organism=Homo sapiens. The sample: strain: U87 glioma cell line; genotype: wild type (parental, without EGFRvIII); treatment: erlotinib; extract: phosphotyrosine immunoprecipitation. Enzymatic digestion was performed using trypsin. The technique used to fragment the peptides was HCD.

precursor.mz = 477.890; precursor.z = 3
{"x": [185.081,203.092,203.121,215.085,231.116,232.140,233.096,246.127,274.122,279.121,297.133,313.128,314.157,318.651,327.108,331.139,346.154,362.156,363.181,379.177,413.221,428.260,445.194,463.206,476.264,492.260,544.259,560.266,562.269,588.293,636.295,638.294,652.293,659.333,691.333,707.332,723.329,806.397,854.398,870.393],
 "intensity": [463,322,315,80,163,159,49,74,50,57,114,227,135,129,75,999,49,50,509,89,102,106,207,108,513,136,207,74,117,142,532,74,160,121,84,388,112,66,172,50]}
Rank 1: MVM[+15.9949]TVFAC[+57.0215]LMGR
Confidence: 45%
Lower-ranked matches: MVMTVFAC[+57.0215]LM[+15.9949]GR, 40%; anything else, 15%
From protein: Plastin-3 (PLS3, P13797)
Taxon: Homo sapiens
Neutral mass: 1430.648 Da
Matched peaks (first sequence): 636.30 is y5 | 476.26 is y4 | 363.18 is y3 | 707.33 is y6 | 203.12 is a2 | 854.40 is y7 | 231.12 is b2 | 232.14 is y2 | 318.65 is y5²⁺ | 346.15 is y3-NH3